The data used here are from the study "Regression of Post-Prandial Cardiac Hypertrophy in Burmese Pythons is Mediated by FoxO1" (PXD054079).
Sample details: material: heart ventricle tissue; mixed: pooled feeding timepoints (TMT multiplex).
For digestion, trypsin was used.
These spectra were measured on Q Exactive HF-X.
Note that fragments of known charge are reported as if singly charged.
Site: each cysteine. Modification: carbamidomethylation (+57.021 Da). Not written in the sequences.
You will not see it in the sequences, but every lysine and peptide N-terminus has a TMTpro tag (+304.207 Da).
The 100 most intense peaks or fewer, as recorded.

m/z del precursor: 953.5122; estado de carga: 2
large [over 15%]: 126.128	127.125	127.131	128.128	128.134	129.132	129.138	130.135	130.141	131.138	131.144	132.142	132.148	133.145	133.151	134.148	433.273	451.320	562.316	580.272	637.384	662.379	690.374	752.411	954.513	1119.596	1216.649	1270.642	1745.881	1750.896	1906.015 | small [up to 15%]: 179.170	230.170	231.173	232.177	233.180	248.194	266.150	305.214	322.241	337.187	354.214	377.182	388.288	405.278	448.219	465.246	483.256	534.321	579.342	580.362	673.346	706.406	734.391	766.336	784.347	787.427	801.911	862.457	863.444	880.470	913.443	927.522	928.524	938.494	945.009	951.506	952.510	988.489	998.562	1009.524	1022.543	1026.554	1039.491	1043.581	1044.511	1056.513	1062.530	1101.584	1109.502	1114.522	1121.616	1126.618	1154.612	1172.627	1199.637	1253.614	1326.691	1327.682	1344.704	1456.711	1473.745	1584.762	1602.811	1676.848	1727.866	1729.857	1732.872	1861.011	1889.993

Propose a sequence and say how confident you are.
- QEQPPAAQN(deam)GEK, probability 99%

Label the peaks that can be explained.
1216.649 is y(9); 690.374 is b(3); 1906.015 is prec; 637.384 is y(3); 133.151 is reporter ion; 562.316 is b(2); 128.128 is reporter ion; 131.138 is reporter ion; 134.148 is reporter ion; 130.141 is reporter ion; 127.131 is reporter ion; 127.125 is reporter ion; 133.145 is reporter ion; 132.148 is reporter ion; 130.135 is reporter ion; 126.128 is reporter ion; 129.138 is reporter ion; 128.134 is reporter ion; 131.144 is reporter ion; 129.132 is reporter ion; 433.273 is b(1); 752.411 is y(4); 132.142 is reporter ion; 580.272 is PPAAQN(deam) internal; 662.379 is a(3); 1119.596 is y(8); 451.320 is y(1); 1026.554 is b(7); 1154.612 is b(8); 787.427 is b(4); 305.214 is whole tag; 880.470 is y(5); 1327.682 is y(10)-NH3; 952.510 is y(6) iso1; 1022.543 is y(7); 951.506 is y(6); 405.278 is a(1); 534.321 is a(2); 863.444 is y(5)-NH3; 465.246 is PPAAQ internal; 1473.745 is y(11); 1456.711 is y(11)-NH3; 580.362 is y(2); 337.187 is PPAA internal; 1101.584 is y(8)-H2O; 1344.704 is y(10); 266.150 is PPA internal; 673.346 is b(3)-NH3; 862.457 is y(5)-H2O; 1009.524 is b(7)-NH3; 938.494 is b(6)-NH3; 1126.618 is a(8); 998.562 is a(7); 1326.691 is y(10)-H2O

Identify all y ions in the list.
y1, y2, y3, y4, y5, y6, y7, y8, y9, y10 and y11.

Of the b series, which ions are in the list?
b1, b2, b3, b4, b7 and b8.

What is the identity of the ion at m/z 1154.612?
Identity of m/z 1154.612: b(8) - the first 8 residues (QEQPPAAQ), charge 1+.

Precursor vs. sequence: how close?
Calc. m/z 953.5117, error +0.5 ppm.